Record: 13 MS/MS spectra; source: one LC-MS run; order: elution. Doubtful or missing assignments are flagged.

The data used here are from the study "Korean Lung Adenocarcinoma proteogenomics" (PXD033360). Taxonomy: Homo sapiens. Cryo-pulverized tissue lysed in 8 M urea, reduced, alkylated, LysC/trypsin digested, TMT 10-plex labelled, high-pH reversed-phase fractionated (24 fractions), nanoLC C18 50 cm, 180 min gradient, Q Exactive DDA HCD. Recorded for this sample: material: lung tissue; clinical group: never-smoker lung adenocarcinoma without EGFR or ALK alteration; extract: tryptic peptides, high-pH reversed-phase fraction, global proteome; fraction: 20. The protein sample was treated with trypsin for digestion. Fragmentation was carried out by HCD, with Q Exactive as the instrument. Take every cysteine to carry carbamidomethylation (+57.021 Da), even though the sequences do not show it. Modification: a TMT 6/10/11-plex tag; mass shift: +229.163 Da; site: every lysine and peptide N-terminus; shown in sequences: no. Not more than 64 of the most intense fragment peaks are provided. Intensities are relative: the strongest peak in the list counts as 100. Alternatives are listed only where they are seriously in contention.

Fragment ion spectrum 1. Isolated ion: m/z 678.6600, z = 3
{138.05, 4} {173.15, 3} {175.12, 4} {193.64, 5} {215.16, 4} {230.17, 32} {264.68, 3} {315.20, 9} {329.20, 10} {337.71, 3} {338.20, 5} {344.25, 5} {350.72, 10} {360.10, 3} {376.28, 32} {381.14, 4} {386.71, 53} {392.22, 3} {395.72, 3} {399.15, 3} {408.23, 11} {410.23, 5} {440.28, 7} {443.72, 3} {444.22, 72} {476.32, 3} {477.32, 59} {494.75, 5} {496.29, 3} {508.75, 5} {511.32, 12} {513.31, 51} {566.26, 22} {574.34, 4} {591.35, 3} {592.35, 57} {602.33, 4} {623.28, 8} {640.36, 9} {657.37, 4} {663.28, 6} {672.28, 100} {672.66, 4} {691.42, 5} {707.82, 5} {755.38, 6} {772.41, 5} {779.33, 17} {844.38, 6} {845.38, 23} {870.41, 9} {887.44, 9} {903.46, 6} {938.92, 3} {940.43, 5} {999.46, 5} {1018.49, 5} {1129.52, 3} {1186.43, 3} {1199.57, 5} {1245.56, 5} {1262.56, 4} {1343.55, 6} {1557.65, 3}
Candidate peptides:
#1 RAAEDDEDD[-18.0106]DVDTK (prob. 0.45)
#2 RAAEDDEDDD[-18.0106]VDTK (prob. 0.45)
From protein: Prothymosin alpha (PTMA, P06454); Location: 90-103
Assignments, assuming the first: 376.28 -> y(1), 477.32 -> y(2), 592.35 -> y(3), 691.42 -> y(4), 903.46 -> y(6), 1018.49 -> y(7), 1262.56 -> y(9), 193.64 -> b(1)^2, 264.68 -> b(3)^2, 329.20 -> b(4)^2, 772.41 -> b(5), 386.71 -> b(5)^2, 887.44 -> b(6), 444.22 -> b(6)^2, 508.75 -> b(7)^2, 566.26 -> b(8)^2, 1343.55 -> b(10), 672.28 -> b(10)^2, 1557.65 -> b(12), 779.33 -> b(12)^2, 574.34 -> y(3)-H2O, 443.72 -> y(6)-NH3^2, 1129.52 -> y(8)-H2O, 440.28 -> b(2)-NH3, 511.32 -> b(3)-NH3, 640.36 -> b(4)-NH3, 755.38 -> b(5)-NH3, 870.41 -> b(6)-NH3, 999.46 -> b(7)-NH3, 663.28 -> b(10)-H2O^2, 672.66 -> parent-H2O^3, 360.10 -> int EDD, 230.17 -> cleaved tag

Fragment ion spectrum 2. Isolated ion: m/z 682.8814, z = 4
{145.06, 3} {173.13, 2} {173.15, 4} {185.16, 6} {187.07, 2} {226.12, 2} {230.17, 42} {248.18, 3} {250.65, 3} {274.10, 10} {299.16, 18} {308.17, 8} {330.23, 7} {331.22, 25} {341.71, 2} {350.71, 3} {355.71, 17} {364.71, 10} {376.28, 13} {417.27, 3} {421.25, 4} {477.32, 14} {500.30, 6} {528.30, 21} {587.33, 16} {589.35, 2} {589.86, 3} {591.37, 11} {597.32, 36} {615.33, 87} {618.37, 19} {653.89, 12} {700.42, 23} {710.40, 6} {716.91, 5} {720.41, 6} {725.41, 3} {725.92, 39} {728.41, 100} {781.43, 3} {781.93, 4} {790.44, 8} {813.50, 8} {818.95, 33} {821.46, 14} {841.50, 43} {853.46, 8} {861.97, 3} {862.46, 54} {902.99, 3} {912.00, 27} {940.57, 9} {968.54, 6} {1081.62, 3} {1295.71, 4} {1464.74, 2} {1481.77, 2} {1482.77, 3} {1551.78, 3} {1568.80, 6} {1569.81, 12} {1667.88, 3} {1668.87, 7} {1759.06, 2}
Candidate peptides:
#1 M[+15.9949]SQSIIVSGESGAGKTENTK picked at isotope +1 (prob. 0.90)
Modifications: oxidation on M1; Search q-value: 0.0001; From protein: Unconventional myosin-VI (MYO6, Q9UM54); Location: 143-162; Order not shown by the fragments: M1-I5, S11-G12
Assignments: 376.28 -> y(1), 477.32 -> y(2), 591.37 -> y(3), 720.41 -> y(4), 821.46 -> y(5), 589.86 -> y(6)^2, 618.37 -> y(7)^2, 653.89 -> y(8)^2, 725.92 -> y(10)^2, 790.44 -> y(11)^2, 818.95 -> y(12)^2, 862.46 -> y(13)^2, 912.00 -> y(14)^2, 968.54 -> y(15)^2, 716.91 -> y(10)-H2O^2, 781.43 -> y(11)-H2O^2, 853.46 -> y(13)-H2O^2, 902.99 -> y(14)-H2O^2, 528.30 -> b(3)-CH4SO, 615.33 -> b(4)-CH4SO, 728.41 -> b(5)-CH4SO, 841.50 -> b(6)-CH4SO, 940.57 -> b(7)-CH4SO, 274.10 -> int SGE, 230.17 -> cleaved tag, 781.93 -> y(11)-H2O^2 M+1

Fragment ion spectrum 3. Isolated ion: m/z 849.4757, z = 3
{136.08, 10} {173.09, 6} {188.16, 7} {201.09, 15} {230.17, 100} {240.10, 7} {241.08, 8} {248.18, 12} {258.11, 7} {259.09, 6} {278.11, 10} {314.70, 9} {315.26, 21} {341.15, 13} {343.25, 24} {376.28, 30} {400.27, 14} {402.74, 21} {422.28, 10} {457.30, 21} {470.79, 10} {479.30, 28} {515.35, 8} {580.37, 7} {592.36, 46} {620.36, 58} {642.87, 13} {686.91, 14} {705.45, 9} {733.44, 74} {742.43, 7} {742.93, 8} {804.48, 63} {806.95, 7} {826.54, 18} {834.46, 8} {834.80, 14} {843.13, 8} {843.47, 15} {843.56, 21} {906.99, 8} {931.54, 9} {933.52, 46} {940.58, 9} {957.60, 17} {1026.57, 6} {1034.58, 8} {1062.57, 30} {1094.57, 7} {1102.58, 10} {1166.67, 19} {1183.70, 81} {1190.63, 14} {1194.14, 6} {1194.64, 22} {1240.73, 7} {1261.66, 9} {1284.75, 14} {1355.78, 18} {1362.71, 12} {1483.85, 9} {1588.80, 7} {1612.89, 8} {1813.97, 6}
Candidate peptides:
#1 LGGYLAEEQATPENPTIRK picked at isotope +1 (prob. 0.99)
Modifications: only the fixed ones; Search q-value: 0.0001; From protein: DnaJ homolog subfamily C member 13 (DNAJC13, O75165); Location: 1589-1607; Order not shown by the fragments: P12-E13, P15-R18
Assignments: 376.28 -> y(1), 843.56 -> y(5), 422.28 -> y(5)^2, 957.60 -> y(6), 479.30 -> y(6)^2, 1183.70 -> y(8), 592.36 -> y(8)^2, 1284.75 -> y(9), 642.87 -> y(9)^2, 1355.78 -> y(10), 1483.85 -> y(11), 742.43 -> y(11)^2, 1612.89 -> y(12), 806.95 -> y(12)^2, 906.99 -> y(14)^2, 343.25 -> b(1), 400.27 -> b(2), 457.30 -> b(3), 620.36 -> b(4), 733.44 -> b(5), 804.48 -> b(6), 933.52 -> b(7), 1062.57 -> b(8), 1190.63 -> b(9), 1261.66 -> b(10), 1362.71 -> b(11), 1588.80 -> b(13), 515.35 -> y(2)-NH3, 826.54 -> y(5)-NH3, 940.58 -> y(6)-NH3, 470.79 -> y(6)-NH3^2, 1166.67 -> y(8)-NH3, 315.26 -> a(1), 705.45 -> a(5), 1034.58 -> a(8), 843.13 -> parent-H2O^3, 843.47 -> parent-NH3^3, 173.09 -> int AT, 201.09 -> int AE, 240.10 -> int EQ-H2O, 241.08 -> int EE-H2O, 258.11 -> int EQ, 259.09 -> int EE, 278.11 -> int GGY, 341.15 -> int PEN, 136.08 -> imm Y, 230.17 -> cleaved tag, 742.93 -> y(11)^2 M+1

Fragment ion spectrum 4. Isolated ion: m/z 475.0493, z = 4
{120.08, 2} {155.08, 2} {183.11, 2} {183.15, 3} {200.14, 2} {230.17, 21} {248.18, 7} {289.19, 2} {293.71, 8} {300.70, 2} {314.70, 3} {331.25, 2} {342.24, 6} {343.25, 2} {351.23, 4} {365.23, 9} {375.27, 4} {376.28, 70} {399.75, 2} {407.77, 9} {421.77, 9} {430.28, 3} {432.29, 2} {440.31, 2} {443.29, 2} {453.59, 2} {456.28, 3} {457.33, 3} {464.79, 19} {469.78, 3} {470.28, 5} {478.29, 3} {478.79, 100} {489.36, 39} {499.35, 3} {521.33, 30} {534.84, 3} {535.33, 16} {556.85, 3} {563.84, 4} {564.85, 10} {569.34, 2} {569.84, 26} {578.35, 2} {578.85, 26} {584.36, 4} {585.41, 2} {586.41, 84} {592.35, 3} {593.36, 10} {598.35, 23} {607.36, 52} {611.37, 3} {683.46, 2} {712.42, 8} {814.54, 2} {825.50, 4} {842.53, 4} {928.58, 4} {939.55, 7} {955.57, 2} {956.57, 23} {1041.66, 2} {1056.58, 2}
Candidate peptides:
#1 LRETLNISGPPLK picked at isotope +1 (prob. 0.99)
Modifications: only the fixed ones; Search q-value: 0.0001; From protein: Cytosol aminopeptidase (LAP3, P28838); Location: 67-79; Order not shown by the fragments: R2-E3
Assignments: 376.28 -> y(1), 489.36 -> y(2), 586.41 -> y(3), 293.71 -> y(3)^2, 683.46 -> y(4), 342.24 -> y(4)^2, 343.25 -> b(1), 314.70 -> b(3)^2, 365.23 -> b(4)^2, 842.53 -> b(5), 421.77 -> b(5)^2, 956.57 -> b(6), 478.79 -> b(6)^2, 535.33 -> b(7)^2, 578.85 -> b(8)^2, 607.36 -> b(9)^2, 611.37 -> b(3)-NH3, 712.42 -> b(4)-NH3, 825.50 -> b(5)-NH3, 939.55 -> b(6)-NH3, 469.78 -> b(6)-H2O^2, 470.28 -> b(6)-NH3^2, 569.84 -> b(8)-H2O^2, 598.35 -> b(9)-H2O^2, 814.54 -> a(5), 928.58 -> a(6), 155.08 -> int GP, 230.17 -> cleaved tag

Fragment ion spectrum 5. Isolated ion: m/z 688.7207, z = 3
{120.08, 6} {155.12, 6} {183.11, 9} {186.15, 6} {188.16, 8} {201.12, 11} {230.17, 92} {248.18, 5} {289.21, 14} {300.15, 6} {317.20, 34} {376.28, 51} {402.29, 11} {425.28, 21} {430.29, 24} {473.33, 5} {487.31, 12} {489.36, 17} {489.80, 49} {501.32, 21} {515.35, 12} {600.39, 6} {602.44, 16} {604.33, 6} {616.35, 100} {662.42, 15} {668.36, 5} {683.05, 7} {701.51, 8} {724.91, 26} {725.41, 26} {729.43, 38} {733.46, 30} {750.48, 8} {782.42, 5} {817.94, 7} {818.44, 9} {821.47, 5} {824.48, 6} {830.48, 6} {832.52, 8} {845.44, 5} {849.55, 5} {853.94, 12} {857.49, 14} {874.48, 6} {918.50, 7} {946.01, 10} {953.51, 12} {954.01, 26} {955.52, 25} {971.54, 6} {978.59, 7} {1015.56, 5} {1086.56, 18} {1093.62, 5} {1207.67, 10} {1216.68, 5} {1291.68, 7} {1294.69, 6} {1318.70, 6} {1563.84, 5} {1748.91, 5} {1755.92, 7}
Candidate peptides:
#1 SLADLQNDEVAFRK (prob. 0.99)
Modifications: only the fixed ones; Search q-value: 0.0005; From protein: Small ribosomal subunit protein eS1 (RPS3A, P61247); Location: 70-83; Order not shown by the fragments: A11-R13
Assignments: 376.28 -> y(1), 750.48 -> y(4), 849.55 -> y(5), 425.28 -> y(5)^2, 978.59 -> y(6), 489.80 -> y(6)^2, 1093.62 -> y(7), 1207.67 -> y(8), 604.33 -> y(8)^2, 668.36 -> y(9)^2, 724.91 -> y(10)^2, 1563.84 -> y(11), 782.42 -> y(11)^2, 817.94 -> y(12)^2, 874.48 -> y(13)^2, 317.20 -> b(1), 430.29 -> b(2), 501.32 -> b(3), 616.35 -> b(4), 729.43 -> b(5), 857.49 -> b(6), 971.54 -> b(7), 1086.56 -> b(8), 515.35 -> y(2)-NH3, 662.42 -> y(3)-NH3, 733.46 -> y(4)-NH3, 832.52 -> y(5)-NH3, 1318.70 -> y(9)-NH3, 289.21 -> a(1), 402.29 -> a(2), 473.33 -> a(3), 683.05 -> parent-NH3^3, 300.15 -> int LAD, 120.08 -> imm F, 230.17 -> cleaved tag, 725.41 -> y(10)^2 M+1, 818.44 -> y(12)^2 M+1

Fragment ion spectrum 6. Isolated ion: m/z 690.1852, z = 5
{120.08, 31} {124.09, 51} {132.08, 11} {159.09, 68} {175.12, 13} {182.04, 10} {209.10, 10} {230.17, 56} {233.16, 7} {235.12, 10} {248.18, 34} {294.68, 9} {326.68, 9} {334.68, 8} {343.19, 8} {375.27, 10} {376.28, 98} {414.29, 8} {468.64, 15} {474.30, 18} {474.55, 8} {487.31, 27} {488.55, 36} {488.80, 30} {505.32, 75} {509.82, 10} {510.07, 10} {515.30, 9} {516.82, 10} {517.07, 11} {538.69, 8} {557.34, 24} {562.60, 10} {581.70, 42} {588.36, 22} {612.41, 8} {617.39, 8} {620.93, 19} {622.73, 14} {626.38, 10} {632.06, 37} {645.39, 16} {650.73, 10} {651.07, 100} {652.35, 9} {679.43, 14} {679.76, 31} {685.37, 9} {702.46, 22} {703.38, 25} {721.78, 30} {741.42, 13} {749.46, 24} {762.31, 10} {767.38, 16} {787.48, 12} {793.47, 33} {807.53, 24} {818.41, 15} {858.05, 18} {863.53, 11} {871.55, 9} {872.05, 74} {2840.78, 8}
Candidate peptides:
#1 RGILTLKYPIEHGIITN[+0.9840]WDDM[+15.9949]EK (prob. 0.70)
#2 RGILTLKYPIEHGIITNWDDM[+15.9949]EK picked at isotope +1 (prob. 0.20)
Assignments, assuming the first: 376.28 -> y(1), 505.32 -> y(2), 652.35 -> y(3), 326.68 -> y(3)^2, 767.38 -> y(4), 620.93 -> b(7)^2, 414.29 -> b(7)^3, 702.46 -> b(8)^2, 468.64 -> b(8)^3, 807.53 -> b(10)^2, 538.69 -> b(10)^3, 872.05 -> b(11)^2, 581.70 -> b(11)^3, 721.78 -> b(15)^3, 487.31 -> y(2)-H2O, 588.36 -> y(3)-CH4SO, 294.68 -> y(3)-CH4SO^2, 703.38 -> y(4)-CH4SO, 818.41 -> y(5)-CH4SO, 612.41 -> b(7)-NH3^2, 863.53 -> b(11)-NH3^2, 159.09 -> imm W, 230.17 -> cleaved tag

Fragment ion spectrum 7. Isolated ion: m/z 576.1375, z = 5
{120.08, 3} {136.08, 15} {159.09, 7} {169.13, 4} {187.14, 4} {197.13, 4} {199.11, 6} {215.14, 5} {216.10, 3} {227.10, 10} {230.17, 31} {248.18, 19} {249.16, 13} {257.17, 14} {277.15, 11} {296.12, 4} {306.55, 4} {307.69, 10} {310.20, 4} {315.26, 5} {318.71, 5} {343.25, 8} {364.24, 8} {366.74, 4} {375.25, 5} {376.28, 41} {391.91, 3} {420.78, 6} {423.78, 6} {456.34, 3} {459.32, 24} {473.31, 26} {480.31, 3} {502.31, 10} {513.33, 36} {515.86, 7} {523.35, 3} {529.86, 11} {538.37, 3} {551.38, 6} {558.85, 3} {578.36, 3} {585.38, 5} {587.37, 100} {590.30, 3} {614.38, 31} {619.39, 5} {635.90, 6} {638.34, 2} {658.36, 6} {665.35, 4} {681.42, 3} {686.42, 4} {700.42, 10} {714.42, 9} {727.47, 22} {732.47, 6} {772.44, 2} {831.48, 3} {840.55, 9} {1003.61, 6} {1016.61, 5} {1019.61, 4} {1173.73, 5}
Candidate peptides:
#1 IHRLPVIDPESGNTLYILTHK picked at isotope +2 (prob. 0.90)
#2 IHRLPVIDPESGN[+0.9840]TLYILTHK picked at isotope +1 (prob. 0.10)
Modifications: only the fixed ones; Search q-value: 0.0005; From protein: 5'-AMP-activated protein kinase subunit gamma-1 (PRKAG1, P54619); Location: 150-170; Order not shown by the fragments: S11-G12, N13-T14
Assignments, assuming the first: 376.28 -> y(1), 513.33 -> y(2), 257.17 -> y(2)^2, 614.38 -> y(3), 307.69 -> y(3)^2, 727.47 -> y(4), 364.24 -> y(4)^2, 840.55 -> y(5), 420.78 -> y(5)^2, 1003.61 -> y(6), 502.31 -> y(6)^2, 558.85 -> y(7)^2, 343.25 -> b(1), 480.31 -> b(2), 318.71 -> b(3)^2, 375.25 -> b(4)^2, 423.78 -> b(5)^2, 473.31 -> b(6)^2, 529.86 -> b(7)^2, 1173.73 -> b(8), 587.37 -> b(8)^2, 391.91 -> b(8)^3, 635.90 -> b(9)^2, 700.42 -> b(10)^2, 772.44 -> b(12)^2, 619.39 -> b(3)-NH3, 310.20 -> b(3)-NH3^2, 732.47 -> b(4)-NH3, 366.74 -> b(4)-NH3^2, 578.36 -> b(8)-H2O^2, 315.26 -> a(1), 169.13 -> int PV-CO, 187.14 -> int TL-CO, 197.13 -> int PV, 199.11 -> int PE-CO, 215.14 -> int TL, 216.10 -> int NT, 227.10 -> int PE, 249.16 -> int LY-CO, 277.15 -> int LY, 136.08 -> imm Y, 230.17 -> cleaved tag

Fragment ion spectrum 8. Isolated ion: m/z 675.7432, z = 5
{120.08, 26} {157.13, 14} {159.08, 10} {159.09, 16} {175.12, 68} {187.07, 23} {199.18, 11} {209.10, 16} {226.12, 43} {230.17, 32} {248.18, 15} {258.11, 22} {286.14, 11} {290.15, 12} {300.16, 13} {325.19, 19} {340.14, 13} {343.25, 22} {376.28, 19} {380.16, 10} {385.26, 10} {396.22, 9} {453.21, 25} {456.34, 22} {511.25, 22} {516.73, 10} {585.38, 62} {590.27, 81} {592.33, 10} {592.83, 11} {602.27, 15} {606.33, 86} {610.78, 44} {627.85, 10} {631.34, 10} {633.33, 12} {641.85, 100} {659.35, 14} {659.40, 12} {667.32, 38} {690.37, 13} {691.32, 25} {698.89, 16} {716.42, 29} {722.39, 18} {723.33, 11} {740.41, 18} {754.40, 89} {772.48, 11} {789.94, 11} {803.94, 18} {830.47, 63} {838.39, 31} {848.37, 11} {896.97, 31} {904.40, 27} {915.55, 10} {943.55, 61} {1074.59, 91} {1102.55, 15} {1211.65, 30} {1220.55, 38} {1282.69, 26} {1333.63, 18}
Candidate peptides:
#1 LLEMNLMHAPQVADAILGNQM[+15.9949]FTHYDR picked at isotope +1 (prob. 0.95)
Modifications: oxidation on M21; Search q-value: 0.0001; From protein: Clathrin heavy chain 1 (CLTC, Q00610); Location: 584-610; Order not shown by the fragments: A13-D14, A15-M21
Assignments: 175.12 -> y(1), 290.15 -> y(2), 453.21 -> y(3), 590.27 -> y(4), 691.32 -> y(5), 838.39 -> y(6), 343.25 -> b(1), 456.34 -> b(2), 585.38 -> b(3), 716.42 -> b(4), 830.47 -> b(5), 943.55 -> b(6), 1074.59 -> b(7), 1211.65 -> b(8), 606.33 -> b(8)^2, 1282.69 -> b(9), 641.85 -> b(9)^2, 690.37 -> b(10)^2, 754.40 -> b(11)^2, 803.94 -> b(12)^2, 896.97 -> b(14)^2, 1220.55 -> y(10)-CH4SO, 1333.63 -> y(11)-CH4SO, 633.33 -> b(9)-NH3^2, 915.55 -> a(6), 159.08 -> int AD-CO, 187.07 -> int AD, 209.10 -> int HA, 226.12 -> int PQ, 258.11 -> int ADA, 286.14 -> int VAD, 300.16 -> int DAI, 325.19 -> int PQV, 340.14 -> int MHA, 396.22 -> int APQV, 511.25 -> int PQVAD, 120.08 -> imm F, 230.17 -> cleaved tag

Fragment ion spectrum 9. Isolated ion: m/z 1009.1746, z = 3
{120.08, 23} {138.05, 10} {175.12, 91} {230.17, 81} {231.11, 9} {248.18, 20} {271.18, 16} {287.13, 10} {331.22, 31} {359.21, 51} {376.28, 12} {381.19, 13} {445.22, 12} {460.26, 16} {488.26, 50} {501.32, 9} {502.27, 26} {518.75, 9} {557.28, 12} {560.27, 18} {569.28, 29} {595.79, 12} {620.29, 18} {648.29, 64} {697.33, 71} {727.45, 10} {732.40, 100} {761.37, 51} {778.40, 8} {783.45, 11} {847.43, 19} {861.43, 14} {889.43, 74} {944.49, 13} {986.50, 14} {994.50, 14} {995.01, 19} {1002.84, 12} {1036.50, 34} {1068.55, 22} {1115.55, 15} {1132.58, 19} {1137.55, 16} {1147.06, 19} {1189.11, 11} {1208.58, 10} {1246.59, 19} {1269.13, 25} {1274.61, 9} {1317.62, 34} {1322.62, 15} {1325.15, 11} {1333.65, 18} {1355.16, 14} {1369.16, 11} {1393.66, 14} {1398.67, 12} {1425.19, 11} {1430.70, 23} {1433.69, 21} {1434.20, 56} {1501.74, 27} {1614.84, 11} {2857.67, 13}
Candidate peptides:
#1 EECLQFTANALALAMERDGSSGGVIR picked at isotope +1 (prob. 0.99)
Modifications: only the fixed ones; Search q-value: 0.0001; From protein: Proteasome subunit beta type-6 (PSMB6, P28072); Location: 184-209; Order not shown by the fragments: L11-E16, G19-S21, G22-V24
Assignments: 175.12 -> y(1), 501.32 -> y(5), 732.40 -> y(8), 847.43 -> y(9), 502.27 -> y(10)^2, 944.49 -> y(19)^2, 995.01 -> y(20)^2, 1068.55 -> y(21)^2, 1189.11 -> y(23)^2, 1269.13 -> y(24)^2, 1333.65 -> y(25)^2, 359.21 -> b(1), 488.26 -> b(2), 648.29 -> b(3), 761.37 -> b(4), 889.43 -> b(5), 1036.50 -> b(6), 1137.55 -> b(7), 1208.58 -> b(8), 1322.62 -> b(9), 1393.66 -> b(10), 1147.06 -> b(18)^2, 1369.16 -> b(24)^2, 271.18 -> y(2)-NH3, 986.50 -> y(10)-NH3, 1115.55 -> y(11)-NH3, 1246.59 -> y(12)-NH3, 1317.62 -> y(13)-NH3, 1430.70 -> y(14)-NH3, 1501.74 -> y(15)-NH3, 1325.15 -> y(25)-NH3^2, 331.22 -> a(1), 460.26 -> a(2), 620.29 -> a(3), 861.43 -> a(5), 1002.84 -> parent-H2O^3, 287.13 -> int TAN, 120.08 -> imm F, 230.17 -> cleaved tag

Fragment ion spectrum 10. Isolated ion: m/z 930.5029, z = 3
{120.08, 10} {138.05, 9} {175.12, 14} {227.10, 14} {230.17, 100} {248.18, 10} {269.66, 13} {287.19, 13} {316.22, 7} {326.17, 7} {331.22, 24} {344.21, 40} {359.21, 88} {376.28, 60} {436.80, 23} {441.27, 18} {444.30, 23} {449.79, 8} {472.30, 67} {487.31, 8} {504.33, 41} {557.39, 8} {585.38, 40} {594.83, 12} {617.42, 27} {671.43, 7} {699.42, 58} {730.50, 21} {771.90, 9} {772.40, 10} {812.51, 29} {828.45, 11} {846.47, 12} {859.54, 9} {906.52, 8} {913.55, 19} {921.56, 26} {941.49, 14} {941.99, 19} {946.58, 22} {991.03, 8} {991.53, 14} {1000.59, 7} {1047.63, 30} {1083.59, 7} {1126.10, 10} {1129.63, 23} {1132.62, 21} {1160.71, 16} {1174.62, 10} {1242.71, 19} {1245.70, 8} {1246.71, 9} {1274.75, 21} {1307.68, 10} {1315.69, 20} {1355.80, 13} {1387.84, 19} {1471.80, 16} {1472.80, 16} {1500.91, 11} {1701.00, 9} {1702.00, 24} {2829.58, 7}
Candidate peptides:
#1 GGPPPPNWRQPELPEVIAMLGFR picked at isotope +2 (prob. 0.95)
Modifications: only the fixed ones; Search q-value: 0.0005; From protein: Catenin delta-1 (CTNND1, O60716); Location: 356-378; Order not shown by the fragments: P4-N7, W8-R9, P11-E12, P14-E15, I17-F22
Assignments: 175.12 -> y(1), 906.52 -> y(8), 1132.62 -> y(10), 1245.70 -> y(11), 1471.80 -> y(13), 287.19 -> b(1), 344.21 -> b(2), 441.27 -> b(3), 846.47 -> b(7), 594.83 -> b(9)^2, 771.90 -> b(12)^2, 828.45 -> b(13)^2, 941.49 -> b(15)^2, 991.03 -> b(16)^2, 316.22 -> a(2), 120.08 -> imm F, 230.17 -> cleaved tag, 772.40 -> b(12)^2 M+1, 941.99 -> b(15)^2 M+1, 991.53 -> b(16)^2 M+1, 1246.71 -> y(11) M+1, 1472.80 -> y(13) M+1

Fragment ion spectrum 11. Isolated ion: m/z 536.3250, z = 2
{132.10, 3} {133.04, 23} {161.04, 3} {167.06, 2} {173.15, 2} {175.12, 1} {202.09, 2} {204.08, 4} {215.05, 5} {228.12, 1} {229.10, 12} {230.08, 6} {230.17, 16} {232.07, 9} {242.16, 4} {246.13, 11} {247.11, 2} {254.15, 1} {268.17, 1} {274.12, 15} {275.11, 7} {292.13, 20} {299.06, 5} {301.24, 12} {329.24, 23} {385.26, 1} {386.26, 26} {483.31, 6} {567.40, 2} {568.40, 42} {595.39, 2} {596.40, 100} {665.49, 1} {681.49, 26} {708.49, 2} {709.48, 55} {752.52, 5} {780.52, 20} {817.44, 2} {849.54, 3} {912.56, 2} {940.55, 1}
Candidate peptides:
#1 VGPLLACI (prob. 0.50)
#2 VGPLLACL (prob. 0.50)
Assignments, assuming the first: 132.10 -> y(1), 292.13 -> y(2), 329.24 -> b(1), 386.26 -> b(2), 483.31 -> b(3), 596.40 -> b(4), 709.48 -> b(5), 780.52 -> b(6), 940.55 -> b(7), 274.12 -> y(2)-H2O, 301.24 -> a(1), 568.40 -> a(4), 681.49 -> a(5), 752.52 -> a(6), 912.56 -> a(7), 204.08 -> int AC-CO, 232.07 -> int AC, 268.17 -> int GPL, 133.04 -> imm C(cam), 230.17 -> cleaved tag

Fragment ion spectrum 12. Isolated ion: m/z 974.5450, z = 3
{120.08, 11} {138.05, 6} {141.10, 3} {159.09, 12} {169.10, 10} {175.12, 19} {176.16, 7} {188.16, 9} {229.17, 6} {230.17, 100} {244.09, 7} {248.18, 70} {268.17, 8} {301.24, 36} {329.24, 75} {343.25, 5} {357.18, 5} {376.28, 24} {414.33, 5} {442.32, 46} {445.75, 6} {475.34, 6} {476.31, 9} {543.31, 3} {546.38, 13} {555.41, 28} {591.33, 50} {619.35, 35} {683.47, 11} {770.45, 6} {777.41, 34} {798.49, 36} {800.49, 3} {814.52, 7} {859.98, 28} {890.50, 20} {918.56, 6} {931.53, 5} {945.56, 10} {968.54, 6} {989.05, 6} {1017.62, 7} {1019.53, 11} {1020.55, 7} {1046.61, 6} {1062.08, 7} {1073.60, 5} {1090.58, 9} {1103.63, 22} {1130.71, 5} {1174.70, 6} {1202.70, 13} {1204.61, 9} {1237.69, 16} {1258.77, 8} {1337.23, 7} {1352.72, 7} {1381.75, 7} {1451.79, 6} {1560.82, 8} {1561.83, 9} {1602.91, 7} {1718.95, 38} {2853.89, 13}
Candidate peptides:
#1 VILQDFTGVPAVVDFAAMRDAVK picked at isotope +1 (prob. 0.90)
Modifications: only the fixed ones; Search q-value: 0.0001; From protein: Cytoplasmic aconitate hydratase (ACO1, P21399); Location: 83-105; Order not shown by the fragments: P10-V12, F15-D20
Assignments: 376.28 -> y(1), 475.34 -> y(2), 546.38 -> y(3), 1237.69 -> y(9), 619.35 -> y(9)^2, 1352.72 -> y(10), 1451.79 -> y(11), 1718.95 -> y(14), 859.98 -> y(14)^2, 1062.08 -> y(18)^2, 329.24 -> b(1), 442.32 -> b(2), 555.41 -> b(3), 683.47 -> b(4), 798.49 -> b(5), 945.56 -> b(6), 1046.61 -> b(7), 1103.63 -> b(8), 1202.70 -> b(9), 800.49 -> y(5)-NH3, 931.53 -> y(6)-NH3, 1073.60 -> y(8)-NH3, 301.24 -> a(1), 414.33 -> a(2), 1174.70 -> a(9), 968.54 -> parent-NH3^3, 141.10 -> int PA-CO, 169.10 -> int PA, 244.09 -> int QD, 268.17 -> int VPA, 357.18 -> int LQD, 120.08 -> imm F, 230.17 -> cleaved tag

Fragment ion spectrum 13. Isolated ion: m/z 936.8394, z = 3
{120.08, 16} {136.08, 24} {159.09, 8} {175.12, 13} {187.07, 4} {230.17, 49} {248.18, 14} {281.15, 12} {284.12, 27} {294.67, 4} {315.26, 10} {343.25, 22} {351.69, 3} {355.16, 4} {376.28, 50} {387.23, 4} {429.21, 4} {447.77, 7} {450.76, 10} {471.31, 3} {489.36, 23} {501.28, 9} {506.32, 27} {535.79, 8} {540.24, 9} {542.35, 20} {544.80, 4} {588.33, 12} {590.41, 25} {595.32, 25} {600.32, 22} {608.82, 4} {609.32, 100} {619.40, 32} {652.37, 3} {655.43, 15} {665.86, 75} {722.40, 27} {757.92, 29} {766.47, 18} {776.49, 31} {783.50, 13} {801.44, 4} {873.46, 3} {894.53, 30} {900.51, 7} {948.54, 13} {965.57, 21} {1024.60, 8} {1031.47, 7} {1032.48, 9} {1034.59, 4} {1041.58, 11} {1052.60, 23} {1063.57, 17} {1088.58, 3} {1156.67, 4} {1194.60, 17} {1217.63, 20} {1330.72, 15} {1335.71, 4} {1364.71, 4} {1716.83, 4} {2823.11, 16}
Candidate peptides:
#1 RSDNVVTSELLAVMDGDWTLK picked at isotope +1 (prob. 0.99)
Modifications: only the fixed ones; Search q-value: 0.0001; From protein: Prostaglandin F2 receptor negative regulator (PTGFRN, Q9P2B2); Location: 454-474; Order not shown by the fragments: R1-D3, G16-D17
Assignments: 376.28 -> y(1), 489.36 -> y(2), 590.41 -> y(3), 776.49 -> y(4), 948.54 -> y(6), 1063.57 -> y(7), 1194.60 -> y(8), 1364.71 -> y(10), 588.33 -> b(3), 294.67 -> b(3)^2, 351.69 -> b(4)^2, 801.44 -> b(5), 900.51 -> b(6), 450.76 -> b(6)^2, 501.28 -> b(7)^2, 544.80 -> b(8)^2, 1217.63 -> b(9), 609.32 -> b(9)^2, 1330.72 -> b(10), 665.86 -> b(10)^2, 722.40 -> b(11)^2, 757.92 -> b(12)^2, 535.79 -> b(8)-H2O^2, 600.32 -> b(9)-H2O^2, 387.23 -> int VVTS, 159.09 -> imm W, 230.17 -> cleaved tag